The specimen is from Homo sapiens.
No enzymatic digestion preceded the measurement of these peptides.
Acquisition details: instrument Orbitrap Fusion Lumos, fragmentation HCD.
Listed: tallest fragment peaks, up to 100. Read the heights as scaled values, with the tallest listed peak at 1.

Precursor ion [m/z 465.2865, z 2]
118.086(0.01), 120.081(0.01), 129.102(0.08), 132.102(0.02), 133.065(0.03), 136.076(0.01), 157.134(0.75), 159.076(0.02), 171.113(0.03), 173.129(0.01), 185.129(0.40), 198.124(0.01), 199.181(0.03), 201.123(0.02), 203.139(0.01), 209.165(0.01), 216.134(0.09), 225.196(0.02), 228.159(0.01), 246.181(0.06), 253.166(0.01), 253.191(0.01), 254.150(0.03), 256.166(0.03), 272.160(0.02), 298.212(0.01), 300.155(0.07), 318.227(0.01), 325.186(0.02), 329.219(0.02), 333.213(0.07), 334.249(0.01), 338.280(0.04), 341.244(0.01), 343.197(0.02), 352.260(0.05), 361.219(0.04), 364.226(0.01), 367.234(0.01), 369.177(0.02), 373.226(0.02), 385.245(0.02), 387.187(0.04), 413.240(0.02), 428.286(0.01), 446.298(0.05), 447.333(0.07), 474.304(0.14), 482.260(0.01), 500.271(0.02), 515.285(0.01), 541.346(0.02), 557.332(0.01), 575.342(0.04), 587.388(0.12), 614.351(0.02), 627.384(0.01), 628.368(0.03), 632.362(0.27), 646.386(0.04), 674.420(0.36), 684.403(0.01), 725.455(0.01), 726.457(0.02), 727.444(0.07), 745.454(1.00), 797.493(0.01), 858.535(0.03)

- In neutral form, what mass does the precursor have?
  Multiplying (m/z − 1.00728) by 2 gives a neutral mass of 928.558 Da.

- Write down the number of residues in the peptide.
  9 residues long.

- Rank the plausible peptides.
  1. ALLGELSKV: 0.99

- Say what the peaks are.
  118.086 y1 | 157.134 a2 | 171.113 internal-LG | 173.129 internal-LS-CO | 185.129 b2 | 198.124 internal-SK-H2O | 201.123 internal-LS | 216.134 internal-SK | 246.181 y2 | 298.212 b3 | 300.155 internal-LGE | 329.219 internal-LSK | 333.213 y3 | 364.226 y7-H2O 2+ | 373.226 y7 2+ | 387.187 internal-GELS | 413.240 internal-LLGE | 428.286 y4-H2O | 446.298 y4 | 557.332 y5-H2O | 575.342 y5 | 614.351 y6-H2O | 632.362 y6 | 858.535 y8
Apparently also in the isolation window: ALASLIRSV, 2+, precursor 465.29. Ions: 256.166 b3 | 343.197 b4 | 361.219 y3 | 474.304 y4 | 587.388 y5 | 674.420 y6 | 745.454 y7